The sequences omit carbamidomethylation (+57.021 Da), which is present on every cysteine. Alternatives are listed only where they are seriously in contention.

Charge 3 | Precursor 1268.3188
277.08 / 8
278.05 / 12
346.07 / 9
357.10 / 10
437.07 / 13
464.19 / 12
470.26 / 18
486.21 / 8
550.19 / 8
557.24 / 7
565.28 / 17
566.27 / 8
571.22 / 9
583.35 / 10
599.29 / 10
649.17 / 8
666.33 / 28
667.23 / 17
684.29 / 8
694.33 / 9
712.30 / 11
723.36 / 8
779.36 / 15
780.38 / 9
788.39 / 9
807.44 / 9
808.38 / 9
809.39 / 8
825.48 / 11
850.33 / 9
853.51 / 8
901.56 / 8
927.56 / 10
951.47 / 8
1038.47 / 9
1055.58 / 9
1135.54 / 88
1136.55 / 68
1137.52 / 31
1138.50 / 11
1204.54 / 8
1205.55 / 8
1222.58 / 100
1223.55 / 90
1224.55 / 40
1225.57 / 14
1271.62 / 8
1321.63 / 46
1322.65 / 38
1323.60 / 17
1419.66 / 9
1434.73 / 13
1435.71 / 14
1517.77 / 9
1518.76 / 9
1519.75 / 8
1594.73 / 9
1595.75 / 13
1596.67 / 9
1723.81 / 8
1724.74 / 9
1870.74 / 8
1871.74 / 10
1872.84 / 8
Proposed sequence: EIKDIILTESEFVGSSAIFECLVSPSTAITTWMK (highly likely)
Precursor mass error: +6.5 ppm
Matched intensity: 71%
Bond coverage: 23 of 33
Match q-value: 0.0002
Protein match: Titin (TTN, Q8WZ42)
Observed mass: 3801.935 Da
Assignments: 1222.58 = y11, 1223.55 = y11 M+1, 1135.54 = y10, 1136.55 = y10 M+1, 1321.63 = y12, 1322.65 = y12 M+1, 666.33 = y5, 565.28 = y4, 779.36 = y6, 1435.71 = y13 M+1, 1434.73 = y13, 464.19 = y3, 278.05 = y2, 712.30 = b6, 825.48 = b7, 1871.74 = y16 M+1, 599.29 = b5, 1518.76 = b13 M+1, 1594.73 = y14, 808.38 = b7-NH3, 1724.74 = y15 M+1, 780.38 = y6 M+1, 1517.77 = b13, 788.39 = b14++, 850.33 = y7, 807.44 = b7-H2O, 694.33 = b6-H2O, 1055.58 = b9, 1038.47 = y9, 1204.54 = y11-H2O, 1870.74 = y16, 951.47 = y8, 486.21 = b4, 684.29 = a6, 649.17 = y5-NH3, 901.56 = b17-H2O++, 1271.62 = b11, 566.27 = y4 M+1, 1723.81 = y15

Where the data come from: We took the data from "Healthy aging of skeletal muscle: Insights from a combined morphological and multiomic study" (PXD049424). The material is from Homo sapiens. The sample: material: skeletal muscle biopsy; clinical group: healthy (no neuromuscular disorder); extract: whole tissue protein lysate, tryptic digest. Cleaved with trypsin. Note that the data were acquired on Orbitrap Fusion Lumos with HCD fragmentation. MS2 resolution: low (0.5 m/z tolerance).